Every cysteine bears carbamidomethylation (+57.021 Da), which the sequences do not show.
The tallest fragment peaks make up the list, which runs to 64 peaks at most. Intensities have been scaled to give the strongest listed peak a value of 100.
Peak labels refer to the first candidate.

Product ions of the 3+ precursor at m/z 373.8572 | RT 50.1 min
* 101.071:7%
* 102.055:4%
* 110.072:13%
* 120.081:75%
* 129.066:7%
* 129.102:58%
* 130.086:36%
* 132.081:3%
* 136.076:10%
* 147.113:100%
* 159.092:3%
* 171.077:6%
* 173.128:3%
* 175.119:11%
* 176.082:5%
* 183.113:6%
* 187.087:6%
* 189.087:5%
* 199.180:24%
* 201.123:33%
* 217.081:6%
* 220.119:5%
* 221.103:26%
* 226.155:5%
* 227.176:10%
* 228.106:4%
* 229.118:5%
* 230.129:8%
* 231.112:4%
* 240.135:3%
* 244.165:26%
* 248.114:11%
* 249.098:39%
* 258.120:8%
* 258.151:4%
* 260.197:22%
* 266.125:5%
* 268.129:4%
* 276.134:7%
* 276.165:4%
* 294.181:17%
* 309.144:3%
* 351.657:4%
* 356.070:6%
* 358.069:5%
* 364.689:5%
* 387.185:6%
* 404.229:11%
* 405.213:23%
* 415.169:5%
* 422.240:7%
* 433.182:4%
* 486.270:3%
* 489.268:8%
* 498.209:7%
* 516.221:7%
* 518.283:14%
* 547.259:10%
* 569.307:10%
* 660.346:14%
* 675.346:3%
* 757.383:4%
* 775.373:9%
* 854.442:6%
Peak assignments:
| m/z | ion |
|---|---|
| 147.113 | y1 |
| 294.181 | y2 |
| 422.240 | y3 |
| 569.307 | y4 |
| 757.383 | y6 |
| 854.442 | y7 |
| 266.125 | b2 |
| 276.134 | b5(2+) |
| 129.102 | y1-H2O |
| 130.086 | y1-NH3 |
| 404.229 | y3-H2O |
| 405.213 | y3-NH3 |
| 248.114 | b2-H2O |
| 249.098 | b2-NH3 |
| 433.182 | b4-NH3 |
| 101.071 | a1 |
| 171.077 | int. ST-H2O |
| 189.087 | int. ST |
| 110.072 | immonium H |
| 120.081 | immonium F |
Proposed sequence: QHPSTFQFK [high, 99%]
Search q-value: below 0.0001 | Protein's organism: Mus musculus | Stretches of unproven order: Q1-H2, S4-T5

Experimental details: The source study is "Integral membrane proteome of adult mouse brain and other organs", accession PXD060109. Species of origin: Mus musculus. Sample conditions: genotype: wild type; material: skeletal muscle; extract: integral membrane fraction (carbonate-extracted); time: adult. Digested with trypsin.